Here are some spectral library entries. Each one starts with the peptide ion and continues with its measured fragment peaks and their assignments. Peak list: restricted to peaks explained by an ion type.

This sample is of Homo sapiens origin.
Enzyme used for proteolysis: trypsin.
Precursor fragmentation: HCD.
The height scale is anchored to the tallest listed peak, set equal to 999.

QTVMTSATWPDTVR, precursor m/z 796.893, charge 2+
175.119  585 "y1"
201.123  203 "int TV"
202.119  173 "a2"
212.103  571 "b2-18"
213.087  208 "b2-17"
230.113  645 "b2"
274.188  132 "y2"
311.171  480 "b3-18"
312.155  252 "b3-17"
329.181  348 "b3"
375.234  510 "y3"
490.262  107 "y4"
544.244  108 "b5-17"
570.287  357 "y5-17"
587.314  798 "y5"
773.393  434 "y6"
787.882  131 "p-18(2+)"
874.441  624 "y7"
945.479  450 "y8"
1032.509  807 "y9"
1115.547  107 "y10-18"
1133.556  910 "y10"
1246.592  119 "y11-18"
1264.599  999 "y11"
1363.665  475 "y12"
Confidence: high